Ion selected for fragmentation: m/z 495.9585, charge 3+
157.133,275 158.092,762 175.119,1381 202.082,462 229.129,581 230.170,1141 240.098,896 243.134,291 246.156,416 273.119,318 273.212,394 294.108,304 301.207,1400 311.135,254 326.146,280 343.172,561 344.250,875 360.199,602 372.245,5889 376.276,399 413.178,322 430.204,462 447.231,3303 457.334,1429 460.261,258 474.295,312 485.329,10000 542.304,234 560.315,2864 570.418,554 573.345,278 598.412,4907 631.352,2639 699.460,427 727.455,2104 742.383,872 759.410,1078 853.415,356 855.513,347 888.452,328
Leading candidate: [TMT6plex]-AALLEQALSNAR (very high)
Mods: a TMT 6/10/11-plex tag on the N-terminus | Chemical formula: C61[13C]4H113N18[15N]O20 | Monoisotopic mass: 1484.8514 Da | Share of listed intensity explained: 92% | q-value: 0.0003 | Order taken from the database: none
Annotation:
158.092: y1-NH3
175.119: y1
202.082: int SN
229.129: y2-NH3
230.170: whole tag
243.134: int LE
246.156: y2
273.119: int SNA
273.212: a1
301.207: b1
343.172: y3-NH3
344.250: a2
360.199: y3
372.245: b2
430.204: y4-NH3
447.231: y4
457.334: a3
485.329: b3
542.304: y5-H2O
560.315: y5
570.418: a4
598.412: b4
631.352: y6
699.460: a5
727.455: b5
742.383: y7-NH3
759.410: y7
855.513: b6
888.452: y8

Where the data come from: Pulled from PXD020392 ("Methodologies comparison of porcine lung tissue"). This one is from Sus scrofa domesticus. Experimental condition: material: lung tissue; tmt mix: control and hydrogen sulfide inhalation lung samples; fraction: fraction 4. Enzyme used for proteolysis: trypsin. Acquisition: HCD on Orbitrap Fusion Lumos.